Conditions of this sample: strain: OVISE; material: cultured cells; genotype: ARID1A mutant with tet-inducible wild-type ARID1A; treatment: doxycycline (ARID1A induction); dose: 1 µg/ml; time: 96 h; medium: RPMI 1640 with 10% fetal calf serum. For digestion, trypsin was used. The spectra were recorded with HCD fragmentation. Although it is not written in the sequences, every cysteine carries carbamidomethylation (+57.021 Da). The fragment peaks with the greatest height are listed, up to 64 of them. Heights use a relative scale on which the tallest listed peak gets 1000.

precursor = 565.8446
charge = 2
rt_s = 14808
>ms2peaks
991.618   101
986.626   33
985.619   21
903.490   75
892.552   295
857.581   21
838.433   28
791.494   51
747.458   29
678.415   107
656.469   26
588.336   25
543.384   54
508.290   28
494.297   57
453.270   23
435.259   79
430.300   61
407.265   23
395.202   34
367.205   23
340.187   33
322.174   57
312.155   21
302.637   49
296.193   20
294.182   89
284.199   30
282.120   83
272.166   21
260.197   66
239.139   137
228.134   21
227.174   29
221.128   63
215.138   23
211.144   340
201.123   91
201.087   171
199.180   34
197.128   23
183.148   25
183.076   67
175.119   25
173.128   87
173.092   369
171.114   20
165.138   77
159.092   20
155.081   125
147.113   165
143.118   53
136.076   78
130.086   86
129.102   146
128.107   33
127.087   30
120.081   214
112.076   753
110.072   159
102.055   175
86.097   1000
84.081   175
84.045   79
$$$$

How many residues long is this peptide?
A total of 10 residues.

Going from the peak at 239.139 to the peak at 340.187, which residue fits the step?
Difference 101.048, in line with threonine (T) (residue mass 101.048).

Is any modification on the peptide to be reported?
Yes, it bears acetylation on the N-terminus.

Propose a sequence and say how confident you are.
(+42.01)-PVTLLASLFK (0.99)

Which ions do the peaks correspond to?
84.081 imm K-17, 86.097 imm L/I, 112.076 a1, 120.081 imm F, 129.102 y1-18, 130.086 y1-17, 147.113 y1, 173.128 internal VT-28, 197.128 internal TL-18, 199.180 internal LL-28, 201.123 internal VT, 211.144 a2, 215.138 internal TL, 221.128 b2-18, 227.174 internal LL, 239.139 b2, 294.182 y2, 322.174 b3-18, 340.187 b3, 407.265 y3, 435.259 b4-18, 453.270 b4, 494.297 y4, 678.415 y6, 791.494 y7, 892.552 y8, 991.618 y9

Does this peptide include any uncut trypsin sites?
None were missed.